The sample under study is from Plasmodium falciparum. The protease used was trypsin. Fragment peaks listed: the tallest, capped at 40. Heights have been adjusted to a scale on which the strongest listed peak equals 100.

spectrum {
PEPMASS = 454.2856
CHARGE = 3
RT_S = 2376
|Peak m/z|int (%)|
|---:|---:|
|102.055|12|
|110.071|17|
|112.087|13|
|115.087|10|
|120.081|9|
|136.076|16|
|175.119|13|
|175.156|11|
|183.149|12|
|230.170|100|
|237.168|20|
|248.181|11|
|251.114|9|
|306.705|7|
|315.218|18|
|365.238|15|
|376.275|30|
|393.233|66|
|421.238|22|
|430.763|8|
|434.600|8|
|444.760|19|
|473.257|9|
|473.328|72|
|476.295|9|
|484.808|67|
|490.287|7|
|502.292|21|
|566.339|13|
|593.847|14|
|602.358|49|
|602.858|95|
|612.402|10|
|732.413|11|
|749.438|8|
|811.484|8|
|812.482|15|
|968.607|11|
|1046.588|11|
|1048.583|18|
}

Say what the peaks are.
376.28 y1 | 473.33 y2 | 237.17 y2²⁺ | 315.22 y3²⁺ | 968.61 y6 | 484.81 y6²⁺ | 393.23 b1 | 490.29 b2 | 732.41 b4 | 444.76 b5²⁺ | 612.40 y3-NH3 | 306.71 y3-NH3²⁺ | 476.30 y6-NH3²⁺ | 365.24 a1 | 102.06 immonium E | 112.09 immonium R-NH3 | 136.08 immonium Y | 230.17 cleaved tag

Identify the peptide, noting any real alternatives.
(tmt)-YPIERPK(tmt) - highly likely, 95%

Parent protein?
Ubiquitin carboxyl-terminal hydrolase, putative (PF3D7_0726500, Q8IBJ1), residues 2920 to 2926 (shared; other genes: 1).

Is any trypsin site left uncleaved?
No site was missed.

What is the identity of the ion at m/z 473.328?
The peak at m/z 473.328 comes from y2, that is, the last 2 residues (PK), charge 1+.